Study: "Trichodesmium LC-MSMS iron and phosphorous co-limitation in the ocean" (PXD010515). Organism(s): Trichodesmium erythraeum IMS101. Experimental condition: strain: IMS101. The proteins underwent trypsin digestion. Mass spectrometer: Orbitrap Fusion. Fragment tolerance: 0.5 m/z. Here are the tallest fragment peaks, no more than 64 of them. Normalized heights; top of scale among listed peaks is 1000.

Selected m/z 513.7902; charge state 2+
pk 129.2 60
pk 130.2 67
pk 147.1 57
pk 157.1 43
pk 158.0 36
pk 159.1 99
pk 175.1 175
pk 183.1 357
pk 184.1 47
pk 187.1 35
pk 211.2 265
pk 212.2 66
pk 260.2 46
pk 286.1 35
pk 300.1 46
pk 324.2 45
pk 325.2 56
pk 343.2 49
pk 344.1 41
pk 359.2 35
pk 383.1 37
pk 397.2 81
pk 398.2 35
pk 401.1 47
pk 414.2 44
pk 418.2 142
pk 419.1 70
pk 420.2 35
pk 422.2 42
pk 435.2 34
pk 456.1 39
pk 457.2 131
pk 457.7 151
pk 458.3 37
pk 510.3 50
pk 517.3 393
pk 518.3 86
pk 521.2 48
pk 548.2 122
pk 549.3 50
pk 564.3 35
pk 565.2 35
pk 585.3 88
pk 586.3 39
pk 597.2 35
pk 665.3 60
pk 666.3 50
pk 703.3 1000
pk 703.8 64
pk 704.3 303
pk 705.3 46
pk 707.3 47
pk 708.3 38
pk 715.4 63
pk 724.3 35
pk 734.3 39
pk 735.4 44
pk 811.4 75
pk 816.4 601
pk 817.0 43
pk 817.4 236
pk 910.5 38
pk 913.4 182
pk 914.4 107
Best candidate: LPLWVQDR
Confidence: 0.99
Other possibilities: none
Elemental formula: C48H75N13O12; Calculated mass: 1025.5658 Da; Precursor error: +0.0 ppm; Explained intensity: 56%; Taxon: Trichodesmium erythraeum; Precursor neutral mass: 1025.566 Da; Order taken from the database: Q6-D7
Identified fragments:
y1	175.1
y3	418.2
y4	517.3
y5	703.3
y6	816.4
y7	913.4
y7++	457.7
b2	211.2
b3	324.2
b4	510.3
y1-H2O	157.1
y3-NH3	401.1
a2	183.1
immonium W	159.1
y4 M+1	518.3
y7 M+1	914.4